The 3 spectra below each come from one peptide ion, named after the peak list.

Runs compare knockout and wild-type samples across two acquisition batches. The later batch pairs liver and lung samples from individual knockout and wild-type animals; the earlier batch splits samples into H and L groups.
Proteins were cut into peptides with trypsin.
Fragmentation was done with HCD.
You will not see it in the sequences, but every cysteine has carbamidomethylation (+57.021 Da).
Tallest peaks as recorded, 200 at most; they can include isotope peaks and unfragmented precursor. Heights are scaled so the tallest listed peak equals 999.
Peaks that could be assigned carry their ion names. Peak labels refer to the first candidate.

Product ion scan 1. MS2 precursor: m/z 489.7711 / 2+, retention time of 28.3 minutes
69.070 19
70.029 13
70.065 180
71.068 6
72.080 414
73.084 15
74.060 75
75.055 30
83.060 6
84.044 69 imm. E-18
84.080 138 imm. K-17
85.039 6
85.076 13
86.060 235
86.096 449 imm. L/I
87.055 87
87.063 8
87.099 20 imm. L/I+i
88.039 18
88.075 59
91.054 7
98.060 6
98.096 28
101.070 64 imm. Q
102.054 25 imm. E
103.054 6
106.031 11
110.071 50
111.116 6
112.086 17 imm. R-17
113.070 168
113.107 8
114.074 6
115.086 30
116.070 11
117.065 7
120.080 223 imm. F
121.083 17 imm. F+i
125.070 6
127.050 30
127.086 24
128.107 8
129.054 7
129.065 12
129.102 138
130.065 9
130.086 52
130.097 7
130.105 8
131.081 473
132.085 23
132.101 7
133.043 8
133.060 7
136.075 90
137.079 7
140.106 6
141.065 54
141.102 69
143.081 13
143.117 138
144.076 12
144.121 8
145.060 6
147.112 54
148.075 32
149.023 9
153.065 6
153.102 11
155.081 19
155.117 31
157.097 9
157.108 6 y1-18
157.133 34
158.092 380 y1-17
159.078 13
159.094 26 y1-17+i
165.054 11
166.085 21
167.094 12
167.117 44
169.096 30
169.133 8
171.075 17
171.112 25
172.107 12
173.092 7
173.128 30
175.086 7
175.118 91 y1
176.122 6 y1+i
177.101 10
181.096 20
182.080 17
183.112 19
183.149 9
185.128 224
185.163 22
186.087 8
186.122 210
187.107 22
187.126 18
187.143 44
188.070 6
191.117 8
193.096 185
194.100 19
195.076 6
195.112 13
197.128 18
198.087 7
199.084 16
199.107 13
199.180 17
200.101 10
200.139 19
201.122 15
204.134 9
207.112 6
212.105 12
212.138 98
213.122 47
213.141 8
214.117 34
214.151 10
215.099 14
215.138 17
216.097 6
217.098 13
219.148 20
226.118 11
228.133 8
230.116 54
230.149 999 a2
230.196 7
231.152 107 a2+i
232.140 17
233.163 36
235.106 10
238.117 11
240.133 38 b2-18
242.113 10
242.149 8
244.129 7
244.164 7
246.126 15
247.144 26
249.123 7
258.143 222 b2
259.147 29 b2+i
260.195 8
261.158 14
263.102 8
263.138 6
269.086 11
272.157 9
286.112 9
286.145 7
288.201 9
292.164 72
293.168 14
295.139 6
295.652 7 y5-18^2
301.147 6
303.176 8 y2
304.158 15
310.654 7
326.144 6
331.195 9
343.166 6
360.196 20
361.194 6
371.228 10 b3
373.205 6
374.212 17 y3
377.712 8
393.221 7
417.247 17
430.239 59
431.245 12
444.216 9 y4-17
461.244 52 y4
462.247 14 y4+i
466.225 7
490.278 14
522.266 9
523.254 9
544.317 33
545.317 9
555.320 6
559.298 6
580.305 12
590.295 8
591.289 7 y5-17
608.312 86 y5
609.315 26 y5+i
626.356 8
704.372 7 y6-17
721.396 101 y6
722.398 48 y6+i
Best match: KEIFSAQR, probable
Calculated monoisotopic mass: 977.5294 Da | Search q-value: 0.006 | Neutral mass: 977.528 Da | Residues whose order the peaks leave open: K1-E2

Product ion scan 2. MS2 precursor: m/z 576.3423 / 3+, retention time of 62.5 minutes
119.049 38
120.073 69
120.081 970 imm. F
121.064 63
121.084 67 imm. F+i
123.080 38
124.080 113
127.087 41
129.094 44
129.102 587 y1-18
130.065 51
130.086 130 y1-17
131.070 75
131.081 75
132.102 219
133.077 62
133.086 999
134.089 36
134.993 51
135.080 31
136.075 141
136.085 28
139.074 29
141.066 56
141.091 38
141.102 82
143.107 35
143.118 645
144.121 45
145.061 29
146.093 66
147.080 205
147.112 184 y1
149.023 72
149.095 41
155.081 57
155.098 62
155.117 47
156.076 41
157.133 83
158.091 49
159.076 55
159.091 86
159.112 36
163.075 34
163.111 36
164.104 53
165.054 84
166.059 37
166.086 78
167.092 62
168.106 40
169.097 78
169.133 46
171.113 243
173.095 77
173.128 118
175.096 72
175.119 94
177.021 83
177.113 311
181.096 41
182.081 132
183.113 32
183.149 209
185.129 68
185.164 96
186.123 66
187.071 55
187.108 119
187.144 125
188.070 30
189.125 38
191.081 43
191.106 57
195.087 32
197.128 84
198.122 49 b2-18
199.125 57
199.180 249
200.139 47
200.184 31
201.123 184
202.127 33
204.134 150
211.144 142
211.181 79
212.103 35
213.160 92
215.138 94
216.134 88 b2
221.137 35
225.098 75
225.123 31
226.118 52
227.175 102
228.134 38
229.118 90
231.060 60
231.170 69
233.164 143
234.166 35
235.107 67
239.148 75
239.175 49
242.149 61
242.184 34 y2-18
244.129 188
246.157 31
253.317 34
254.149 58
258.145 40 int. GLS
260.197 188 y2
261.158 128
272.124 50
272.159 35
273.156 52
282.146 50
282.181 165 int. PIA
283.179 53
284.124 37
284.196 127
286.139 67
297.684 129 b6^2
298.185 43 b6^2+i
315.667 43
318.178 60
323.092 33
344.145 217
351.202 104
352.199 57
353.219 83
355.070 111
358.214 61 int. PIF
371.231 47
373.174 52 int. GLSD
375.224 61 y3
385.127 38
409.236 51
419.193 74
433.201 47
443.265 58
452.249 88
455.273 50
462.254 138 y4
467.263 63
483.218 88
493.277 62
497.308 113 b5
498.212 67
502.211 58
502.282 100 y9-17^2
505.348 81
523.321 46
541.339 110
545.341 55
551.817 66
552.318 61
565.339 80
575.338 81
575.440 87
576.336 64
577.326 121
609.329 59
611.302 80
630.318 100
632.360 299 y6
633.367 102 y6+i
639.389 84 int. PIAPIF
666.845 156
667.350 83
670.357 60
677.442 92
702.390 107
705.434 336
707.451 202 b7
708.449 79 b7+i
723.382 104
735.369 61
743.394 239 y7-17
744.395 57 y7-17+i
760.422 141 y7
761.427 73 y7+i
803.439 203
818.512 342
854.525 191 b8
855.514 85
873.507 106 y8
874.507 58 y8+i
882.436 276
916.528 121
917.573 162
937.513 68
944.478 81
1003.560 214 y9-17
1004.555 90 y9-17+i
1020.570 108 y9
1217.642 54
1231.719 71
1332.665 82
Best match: SKPIAPIFLQGLSDLK, secure
Calculated monoisotopic mass: 1726.0029 Da | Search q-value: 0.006 | Neutral mass: 1726.005 Da | Residues whose order the peaks leave open: S1-K2, P3-A5, G11-L12

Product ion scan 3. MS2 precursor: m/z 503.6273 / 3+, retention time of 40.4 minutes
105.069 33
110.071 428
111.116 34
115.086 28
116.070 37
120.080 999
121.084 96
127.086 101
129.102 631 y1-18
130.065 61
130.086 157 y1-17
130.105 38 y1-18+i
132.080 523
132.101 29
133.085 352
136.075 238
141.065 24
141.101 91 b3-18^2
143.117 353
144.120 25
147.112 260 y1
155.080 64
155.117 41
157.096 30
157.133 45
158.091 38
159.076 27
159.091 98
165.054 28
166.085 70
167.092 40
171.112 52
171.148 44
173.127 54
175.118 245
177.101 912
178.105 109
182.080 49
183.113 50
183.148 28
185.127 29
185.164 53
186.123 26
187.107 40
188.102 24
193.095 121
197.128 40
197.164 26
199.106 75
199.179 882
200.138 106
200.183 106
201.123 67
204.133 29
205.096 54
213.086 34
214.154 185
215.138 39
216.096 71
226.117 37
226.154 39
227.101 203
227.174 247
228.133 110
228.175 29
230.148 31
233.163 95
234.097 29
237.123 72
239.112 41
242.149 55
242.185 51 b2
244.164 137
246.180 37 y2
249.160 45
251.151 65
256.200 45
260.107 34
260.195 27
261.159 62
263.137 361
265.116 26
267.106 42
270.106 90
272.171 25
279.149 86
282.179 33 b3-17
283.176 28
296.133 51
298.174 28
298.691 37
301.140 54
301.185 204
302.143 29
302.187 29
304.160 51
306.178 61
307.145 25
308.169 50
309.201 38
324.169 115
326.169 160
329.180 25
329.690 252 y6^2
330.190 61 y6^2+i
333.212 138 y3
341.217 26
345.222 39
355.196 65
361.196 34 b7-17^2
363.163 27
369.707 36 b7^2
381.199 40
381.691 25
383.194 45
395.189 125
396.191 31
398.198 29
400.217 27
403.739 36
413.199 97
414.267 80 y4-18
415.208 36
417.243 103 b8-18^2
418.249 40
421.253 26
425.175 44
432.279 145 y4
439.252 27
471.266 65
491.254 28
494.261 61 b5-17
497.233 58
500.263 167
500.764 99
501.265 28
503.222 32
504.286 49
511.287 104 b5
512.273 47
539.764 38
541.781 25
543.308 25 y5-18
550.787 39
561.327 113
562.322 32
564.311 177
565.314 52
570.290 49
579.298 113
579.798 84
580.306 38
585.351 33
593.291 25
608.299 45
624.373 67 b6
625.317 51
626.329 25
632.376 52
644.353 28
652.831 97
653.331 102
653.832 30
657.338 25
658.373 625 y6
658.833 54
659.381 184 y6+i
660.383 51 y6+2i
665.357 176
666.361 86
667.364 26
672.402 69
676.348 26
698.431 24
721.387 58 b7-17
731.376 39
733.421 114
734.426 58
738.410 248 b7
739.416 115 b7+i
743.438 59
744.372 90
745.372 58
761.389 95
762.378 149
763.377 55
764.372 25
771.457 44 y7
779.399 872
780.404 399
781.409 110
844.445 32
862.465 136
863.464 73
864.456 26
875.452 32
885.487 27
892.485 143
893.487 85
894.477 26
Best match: LKGPDINLPEVSVK, secure
Calculated monoisotopic mass: 1507.8610 Da | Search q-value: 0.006 | Neutral mass: 1507.860 Da | Residues whose order the peaks leave open: L1-K2, G3-D5, P9-E10